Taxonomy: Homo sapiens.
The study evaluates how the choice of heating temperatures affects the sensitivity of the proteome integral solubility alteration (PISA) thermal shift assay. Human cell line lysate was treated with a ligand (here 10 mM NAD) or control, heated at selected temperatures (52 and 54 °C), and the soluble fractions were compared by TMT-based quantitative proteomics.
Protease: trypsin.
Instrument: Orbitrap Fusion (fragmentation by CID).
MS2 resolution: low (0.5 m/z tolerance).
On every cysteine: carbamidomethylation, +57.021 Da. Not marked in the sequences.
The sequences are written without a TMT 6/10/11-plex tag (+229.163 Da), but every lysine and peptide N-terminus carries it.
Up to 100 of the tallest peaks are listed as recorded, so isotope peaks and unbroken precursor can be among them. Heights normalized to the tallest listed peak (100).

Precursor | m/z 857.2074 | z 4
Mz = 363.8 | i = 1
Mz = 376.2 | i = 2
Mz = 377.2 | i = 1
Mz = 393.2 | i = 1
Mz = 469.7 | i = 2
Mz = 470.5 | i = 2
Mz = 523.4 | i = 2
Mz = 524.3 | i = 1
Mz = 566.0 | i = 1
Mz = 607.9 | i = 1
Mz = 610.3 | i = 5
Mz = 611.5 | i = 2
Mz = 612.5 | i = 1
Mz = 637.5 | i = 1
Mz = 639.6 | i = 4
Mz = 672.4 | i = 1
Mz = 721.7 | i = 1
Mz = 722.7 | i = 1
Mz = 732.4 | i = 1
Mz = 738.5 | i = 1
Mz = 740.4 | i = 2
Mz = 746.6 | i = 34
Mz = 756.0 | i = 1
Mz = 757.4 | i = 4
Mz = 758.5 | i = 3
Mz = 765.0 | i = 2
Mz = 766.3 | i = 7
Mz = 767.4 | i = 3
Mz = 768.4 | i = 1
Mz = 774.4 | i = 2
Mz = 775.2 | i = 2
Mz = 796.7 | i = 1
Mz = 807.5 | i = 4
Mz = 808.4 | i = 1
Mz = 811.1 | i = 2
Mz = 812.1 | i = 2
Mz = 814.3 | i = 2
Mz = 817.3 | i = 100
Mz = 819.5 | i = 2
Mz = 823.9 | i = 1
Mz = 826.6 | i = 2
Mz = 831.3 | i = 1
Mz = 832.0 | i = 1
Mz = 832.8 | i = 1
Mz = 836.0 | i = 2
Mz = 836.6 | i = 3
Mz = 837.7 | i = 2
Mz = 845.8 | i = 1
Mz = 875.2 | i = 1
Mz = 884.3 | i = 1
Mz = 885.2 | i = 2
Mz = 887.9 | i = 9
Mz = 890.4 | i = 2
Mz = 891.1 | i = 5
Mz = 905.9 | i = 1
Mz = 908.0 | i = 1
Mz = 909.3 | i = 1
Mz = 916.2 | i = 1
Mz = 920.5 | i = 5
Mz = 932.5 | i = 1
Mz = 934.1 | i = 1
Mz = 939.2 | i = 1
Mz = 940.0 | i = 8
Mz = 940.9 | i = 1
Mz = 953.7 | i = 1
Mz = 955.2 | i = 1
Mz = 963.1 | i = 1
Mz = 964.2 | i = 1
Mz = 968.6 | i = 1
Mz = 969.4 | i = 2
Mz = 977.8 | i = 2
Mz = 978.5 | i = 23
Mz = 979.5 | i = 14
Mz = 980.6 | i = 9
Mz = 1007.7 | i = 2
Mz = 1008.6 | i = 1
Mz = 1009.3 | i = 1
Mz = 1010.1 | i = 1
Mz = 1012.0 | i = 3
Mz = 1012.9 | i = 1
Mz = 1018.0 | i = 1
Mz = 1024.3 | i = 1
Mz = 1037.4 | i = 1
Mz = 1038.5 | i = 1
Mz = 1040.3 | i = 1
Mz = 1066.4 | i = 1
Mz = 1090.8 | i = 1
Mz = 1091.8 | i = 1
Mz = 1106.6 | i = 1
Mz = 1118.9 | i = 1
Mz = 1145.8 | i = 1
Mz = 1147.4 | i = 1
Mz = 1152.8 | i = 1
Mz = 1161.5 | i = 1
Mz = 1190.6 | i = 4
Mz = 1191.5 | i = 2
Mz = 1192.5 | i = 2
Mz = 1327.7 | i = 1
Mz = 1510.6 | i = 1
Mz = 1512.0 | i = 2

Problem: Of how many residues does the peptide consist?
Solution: Number of residues: 22.

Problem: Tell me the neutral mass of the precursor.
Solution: 3424.800 Da, calculated as (m/z − 1.00728) × 4.

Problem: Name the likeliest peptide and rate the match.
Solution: YMLEPDPDKRPDIYQVSYFSFK
ID confidence: 99%
Competing matches: none

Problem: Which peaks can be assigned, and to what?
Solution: y3 = 610.3 | y3+i = 611.5 | b12³⁺ = 639.6 | y14³⁺ = 746.6 | y4 = 757.4 | b4 = 766.3 | b4+i = 767.4 | y18³⁺ = 887.9 | y5 = 920.5 | y13²⁺ = 940.0 | b6 = 978.5 | b6+i = 979.5 | y6 = 1007.7 | y6+i = 1008.6 | b8 = 1190.6 | b8+i = 1191.5

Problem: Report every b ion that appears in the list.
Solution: b4, b6, b8 and b12.

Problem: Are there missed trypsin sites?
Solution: Number missed: 1, directly after K9.

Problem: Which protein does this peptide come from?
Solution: AP2-associated protein kinase 1 (AAK1, Q2M2I8), residues 292 to 313.